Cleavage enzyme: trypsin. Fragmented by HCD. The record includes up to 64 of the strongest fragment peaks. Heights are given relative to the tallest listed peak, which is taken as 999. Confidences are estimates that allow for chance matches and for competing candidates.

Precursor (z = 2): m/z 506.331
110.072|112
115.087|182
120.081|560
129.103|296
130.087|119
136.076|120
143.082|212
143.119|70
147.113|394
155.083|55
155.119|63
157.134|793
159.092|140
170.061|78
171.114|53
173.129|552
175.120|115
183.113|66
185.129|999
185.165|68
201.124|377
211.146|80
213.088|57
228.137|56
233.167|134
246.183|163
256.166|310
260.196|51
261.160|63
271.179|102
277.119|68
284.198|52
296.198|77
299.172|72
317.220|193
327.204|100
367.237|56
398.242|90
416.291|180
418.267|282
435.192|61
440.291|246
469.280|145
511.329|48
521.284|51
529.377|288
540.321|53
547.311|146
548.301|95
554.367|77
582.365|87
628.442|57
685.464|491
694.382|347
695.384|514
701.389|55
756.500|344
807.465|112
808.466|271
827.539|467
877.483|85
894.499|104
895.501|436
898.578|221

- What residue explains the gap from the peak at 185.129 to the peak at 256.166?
  Subtraction gives 71.037, which matches the residue mass of alanine (A) (71.037).

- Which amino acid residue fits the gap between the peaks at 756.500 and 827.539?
  Gap 71.039: alanine (A), residue mass 71.037.

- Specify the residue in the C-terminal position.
  K, that is, lysine.

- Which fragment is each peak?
  147.113 y1 +K, 246.183 y2 +V, 416.291 y4 +GI, 529.377 y5 +L, 628.442 y6 +V, 685.464 y7 +G, 756.500 y8 +A, 827.539 y9 +A, 898.578 y10 +A, 185.129 b2 +LA, 256.166 b3 +A, 327.204 b4 +A, 129.103 y1-18, 130.087 y1-17, 157.134 a2, 228.137 int AGV, 284.198 int LGI, 299.172 int AAGV

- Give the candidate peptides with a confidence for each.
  {"LAAAGVLGIVK": "99%"}

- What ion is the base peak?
  m/z 185.129 is assigned as b2, that is, the first 2 residues (LA), charge 1+.

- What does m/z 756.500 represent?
  The ion y8 accounts for m/z 756.500: the last 8 residues (AGVLGIVK), charge 1+.

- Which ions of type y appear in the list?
  y1, y2, y4, y5, y6, y7, y8, y9 and y10.

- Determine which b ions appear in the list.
  b2, b3 and b4.